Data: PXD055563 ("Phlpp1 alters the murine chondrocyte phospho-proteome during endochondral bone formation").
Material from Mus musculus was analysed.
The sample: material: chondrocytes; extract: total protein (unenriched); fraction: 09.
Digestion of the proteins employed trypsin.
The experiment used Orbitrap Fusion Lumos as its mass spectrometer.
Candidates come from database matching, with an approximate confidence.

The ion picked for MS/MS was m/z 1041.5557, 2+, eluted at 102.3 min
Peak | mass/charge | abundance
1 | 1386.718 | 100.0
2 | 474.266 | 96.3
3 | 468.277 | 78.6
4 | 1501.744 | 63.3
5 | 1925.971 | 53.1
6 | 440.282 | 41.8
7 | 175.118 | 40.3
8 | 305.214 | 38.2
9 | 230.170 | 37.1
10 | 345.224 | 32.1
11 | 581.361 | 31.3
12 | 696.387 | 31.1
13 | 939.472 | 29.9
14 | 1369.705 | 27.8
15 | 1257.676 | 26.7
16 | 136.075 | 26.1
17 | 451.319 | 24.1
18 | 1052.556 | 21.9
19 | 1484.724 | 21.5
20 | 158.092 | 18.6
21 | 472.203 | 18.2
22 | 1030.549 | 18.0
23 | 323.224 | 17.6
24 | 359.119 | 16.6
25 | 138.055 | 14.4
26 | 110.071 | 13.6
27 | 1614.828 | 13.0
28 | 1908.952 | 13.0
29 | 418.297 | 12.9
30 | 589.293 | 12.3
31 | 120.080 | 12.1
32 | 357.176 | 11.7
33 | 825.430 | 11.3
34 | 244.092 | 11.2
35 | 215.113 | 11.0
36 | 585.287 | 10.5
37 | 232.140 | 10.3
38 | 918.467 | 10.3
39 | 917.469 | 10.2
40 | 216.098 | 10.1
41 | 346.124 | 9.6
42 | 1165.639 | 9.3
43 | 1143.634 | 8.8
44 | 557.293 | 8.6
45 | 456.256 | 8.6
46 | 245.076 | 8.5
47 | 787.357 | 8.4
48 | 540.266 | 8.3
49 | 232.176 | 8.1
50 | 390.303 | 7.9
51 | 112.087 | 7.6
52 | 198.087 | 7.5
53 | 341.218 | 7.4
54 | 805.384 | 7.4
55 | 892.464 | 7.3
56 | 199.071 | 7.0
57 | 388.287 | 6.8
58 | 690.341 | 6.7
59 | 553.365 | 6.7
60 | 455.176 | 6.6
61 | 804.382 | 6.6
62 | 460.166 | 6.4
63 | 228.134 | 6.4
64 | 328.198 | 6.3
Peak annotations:
y1 175.118
y2 232.140
y3 345.224
y4 474.266
y5 589.293
y6 690.341
y7 804.382
y8 917.469
y9 1030.549
y10 1143.634
y11 1257.676
y12 1386.718
y13 1501.744
y14 1614.828
b1 468.277
b2 581.361
b3 696.387
b4 825.430
b5 939.472
b6 1052.556
b7 1165.639
y1-NH3 158.092
y2-NH3 215.113
y3-NH3 328.198
y4-H2O 456.256
y7-NH3 787.357
y13-NH3 1484.724
a1 440.282
a2 553.365
internal NT-H2O 198.087
internal NT 216.098
internal NL 228.134
internal EN 244.092
internal N(deam)E 245.076
internal NLI 341.218
internal TDE 346.124
internal ENL 357.176
internal N(deam)EN 359.119
internal NTDE 460.166
internal IN(deam)EN 472.203
imm R-NH3 112.087
imm Y 136.075
cleaved tag 305.214
y8 13C 918.467
Likeliest peptide: (tmtpro)-YIN(deam)ENLIINTDELGR
How sure: 99%
Mods: a TMTpro tag on the N-terminus and deamidation on N3 | Calculated mass: 2081.0965 Da | Backbone bonds with an ion: 14 of 14 | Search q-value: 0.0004 | Protein match: T-complex protein 1 subunit alpha (Tcp1, P11983) | Protein positions: 131-145 | Observed mass: 2081.097 Da | Residues whose order the peaks leave open: none